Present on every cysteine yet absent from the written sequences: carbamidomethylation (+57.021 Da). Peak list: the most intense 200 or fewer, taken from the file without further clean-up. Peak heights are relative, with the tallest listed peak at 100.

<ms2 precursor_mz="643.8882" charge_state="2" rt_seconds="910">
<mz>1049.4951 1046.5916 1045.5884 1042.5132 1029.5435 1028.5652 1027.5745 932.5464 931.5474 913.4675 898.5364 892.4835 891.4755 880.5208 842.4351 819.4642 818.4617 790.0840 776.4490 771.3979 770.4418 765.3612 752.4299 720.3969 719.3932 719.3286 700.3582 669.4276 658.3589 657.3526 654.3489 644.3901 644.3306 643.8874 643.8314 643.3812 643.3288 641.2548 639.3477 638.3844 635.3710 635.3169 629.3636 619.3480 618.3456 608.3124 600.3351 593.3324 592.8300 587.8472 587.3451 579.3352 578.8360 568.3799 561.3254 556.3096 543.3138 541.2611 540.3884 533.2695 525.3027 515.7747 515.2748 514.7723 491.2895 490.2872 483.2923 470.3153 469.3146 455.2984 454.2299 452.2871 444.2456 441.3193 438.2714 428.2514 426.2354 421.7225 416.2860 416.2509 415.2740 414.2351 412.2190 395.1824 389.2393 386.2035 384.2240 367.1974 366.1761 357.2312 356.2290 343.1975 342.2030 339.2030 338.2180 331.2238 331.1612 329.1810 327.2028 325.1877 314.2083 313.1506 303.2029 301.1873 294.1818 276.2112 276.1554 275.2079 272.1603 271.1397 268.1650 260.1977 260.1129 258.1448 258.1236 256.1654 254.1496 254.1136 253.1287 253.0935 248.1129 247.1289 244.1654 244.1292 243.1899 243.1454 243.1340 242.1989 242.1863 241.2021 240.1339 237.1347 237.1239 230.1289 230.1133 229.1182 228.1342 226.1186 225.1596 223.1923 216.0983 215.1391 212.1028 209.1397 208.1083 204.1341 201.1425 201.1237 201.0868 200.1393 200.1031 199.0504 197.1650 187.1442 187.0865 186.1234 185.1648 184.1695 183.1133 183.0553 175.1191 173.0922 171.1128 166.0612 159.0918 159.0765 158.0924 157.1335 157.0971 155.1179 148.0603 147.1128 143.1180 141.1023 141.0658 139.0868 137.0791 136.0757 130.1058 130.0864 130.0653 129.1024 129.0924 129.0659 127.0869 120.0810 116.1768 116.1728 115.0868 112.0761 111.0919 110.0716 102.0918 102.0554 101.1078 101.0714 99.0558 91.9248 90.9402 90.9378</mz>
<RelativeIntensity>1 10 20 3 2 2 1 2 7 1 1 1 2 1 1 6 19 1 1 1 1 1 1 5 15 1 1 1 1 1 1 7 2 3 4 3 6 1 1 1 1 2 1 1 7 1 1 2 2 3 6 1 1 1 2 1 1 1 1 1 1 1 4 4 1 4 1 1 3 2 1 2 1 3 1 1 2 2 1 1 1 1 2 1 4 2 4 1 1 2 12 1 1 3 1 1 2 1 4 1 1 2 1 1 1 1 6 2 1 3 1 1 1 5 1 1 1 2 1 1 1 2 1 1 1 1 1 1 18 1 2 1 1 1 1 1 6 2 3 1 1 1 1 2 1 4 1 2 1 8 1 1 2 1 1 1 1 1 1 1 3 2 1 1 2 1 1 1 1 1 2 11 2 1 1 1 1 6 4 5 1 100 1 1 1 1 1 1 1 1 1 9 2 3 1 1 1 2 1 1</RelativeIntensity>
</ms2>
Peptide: LKNIVTGATIEK
How sure: 99%
Molecular formula: C57H103N15O18
Theoretical neutral mass: 1285.7606 Da
Precursor mass error: +1.0 ppm
Cleavages seen: 11 of 11
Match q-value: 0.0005
Source protein: Elongation factor P (efp, A3DDQ3)
Position in protein: 41-52
Organism: Acetivibrio thermocellus
Observed mass: 1285.762 Da
Identified fragments: {"129.1024": "y1-H2O", "1045.5884": "y10", "818.4617": "y8", "242.1863": "b2", "719.3932": "y7", "356.2290": "b3", "147.1128": "y1", "1046.5916": "y10 13C", "931.5474": "y9", "618.3456": "y6", "819.4642": "y8 13C", "276.1554": "y2", "587.3451": "y11++", "258.1448": "y2-H2O", "720.3969": "y7 13C", "130.0864": "y1-NH3", "130.1058": "y1-H2O 13C", "490.2872": "y4", "389.2393": "y3", "327.2028": "int(NIV)", "587.8472": "y11++ 13C", "643.8874": "precursor++", "339.2030": "b3-NH3", "102.0554": "immonium E", "225.1596": "b2-NH3", "469.3146": "b4", "441.3193": "a4", "932.5464": "y9 13C", "331.1612": "int(TGAT)", "1028.5652": "y10-NH3", "357.2312": "b3 13C", "452.2871": "b4-NH3", "455.2984": "int(KNIV)", "561.3254": "y5", "619.3480": "y6 13C", "101.1078": "immonium K", "343.1975": "int(GATI)", "543.3138": "y5-H2O", "898.5364": "b9", "338.2180": "b3-H2O", "635.3710": "precursor-NH3++", "230.1133": "int(TGA)", "540.3884": "a5", "568.3799": "b5", "1027.5745": "y10-H2O", "491.2895": "y4 13C", "314.2083": "int(IVT)", "669.4276": "b6", "212.1028": "int(TGA-H2O)", "329.1810": "int(VTGA)", "880.5208": "b9-H2O", "578.8360": "y11-NH3++", "428.2514": "int(NIVT)", "470.3153": "b4 13C", "600.3351": "y6-H2O"}

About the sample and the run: Sample details: organism: SEM1b microbial consortium (Ruminiclostridium thermocellum, Coprothermobacter proteolyticus, Methanothermobacter thermautotrophicus and others); material: cells from culture; medium: spruce cellulose medium; time: 13 h. Digest: trypsin. Data were collected with HCD fragmentation on Q Exactive.